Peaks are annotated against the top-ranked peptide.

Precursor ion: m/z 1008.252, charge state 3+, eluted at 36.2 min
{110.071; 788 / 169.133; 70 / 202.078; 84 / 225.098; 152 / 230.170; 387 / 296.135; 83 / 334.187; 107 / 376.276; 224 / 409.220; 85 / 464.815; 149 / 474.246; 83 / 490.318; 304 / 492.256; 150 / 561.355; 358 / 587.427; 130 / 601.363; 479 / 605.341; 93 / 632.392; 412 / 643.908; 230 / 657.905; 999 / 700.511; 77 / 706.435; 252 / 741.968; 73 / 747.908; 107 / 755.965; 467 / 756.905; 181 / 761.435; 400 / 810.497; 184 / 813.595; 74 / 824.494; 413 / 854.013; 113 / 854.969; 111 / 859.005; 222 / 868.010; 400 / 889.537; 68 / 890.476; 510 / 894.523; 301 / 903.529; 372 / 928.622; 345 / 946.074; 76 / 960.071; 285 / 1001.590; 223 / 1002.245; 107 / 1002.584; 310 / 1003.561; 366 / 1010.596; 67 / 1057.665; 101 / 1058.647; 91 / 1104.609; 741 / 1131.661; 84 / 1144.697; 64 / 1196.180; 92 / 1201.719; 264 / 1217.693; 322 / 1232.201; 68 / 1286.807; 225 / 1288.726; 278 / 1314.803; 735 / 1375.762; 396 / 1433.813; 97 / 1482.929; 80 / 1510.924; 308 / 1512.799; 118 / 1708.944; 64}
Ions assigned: 110.071 -> immonium H | 225.098 -> internal HS | 230.170 -> cleaved tag | 296.135 -> internal HSA | 334.187 -> internal PVH | 376.276 -> y1 | 409.220 -> internal HSAI | 464.815 -> b4^2+ | 490.318 -> y2 | 492.256 -> internal PVHSA | 561.355 -> y3 | 587.427 -> b1 | 601.363 -> b7^2+ | 605.341 -> internal PVHSAI | 632.392 -> y4 | 657.905 -> b8^2+ | 700.511 -> b2 | 706.435 -> b9^2+ | 747.908 -> y12-18^2+ | 755.965 -> b10^2+ | 761.435 -> y5 | 813.595 -> b3 | 824.494 -> b11^2+ | 854.969 -> y14^2+ | 859.005 -> b12-18^2+ | 868.010 -> b12^2+ | 890.476 -> y6 | 894.523 -> b13-18^2+ | 903.529 -> b13^2+ | 928.622 -> b4 | 960.071 -> b14^2+ | 1001.590 -> b15-18^2+ | 1002.245 -> prec-18^3+ | 1002.584 -> prec-17^3+ | 1003.561 -> y7 | 1010.596 -> b15^2+ | 1057.665 -> b5 | 1104.609 -> y8 | 1131.661 -> b17^2+ | 1144.697 -> b6 | 1196.180 -> b18^2+ | 1201.719 -> b7 | 1217.693 -> y9 | 1286.807 -> a8 | 1288.726 -> y10 | 1314.803 -> b8 | 1375.762 -> y11 | 1482.929 -> a10 | 1510.924 -> b10 | 1708.944 -> y14
Proposed peptide: [TMT6plex]-K[TMT6plex]LIDESGLPVHSAITLEEAANK[TMT6plex] [confident, 99%]
Modifications: a TMT 6/10/11-plex tag on the N-terminus, a TMT 6/10/11-plex tag on K1 and a TMT 6/10/11-plex tag on K22; Formula: C126[13C]12H231N30[15N]3O41; Explained intensity: 90%; Bond coverage: 21 of 21; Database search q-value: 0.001; Order not fixed by the main ion series: none

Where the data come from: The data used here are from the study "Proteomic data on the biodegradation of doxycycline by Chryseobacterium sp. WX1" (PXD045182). Organism: Chryseobacterium sp. P567. Conditions of this sample: strain: WX1; material: cells; time: 24 h; medium: doxycycline degradation medium. The digest was prepared with trypsin. The fragmentation method was HCD, and the measurements were made on Orbitrap Exploris 480.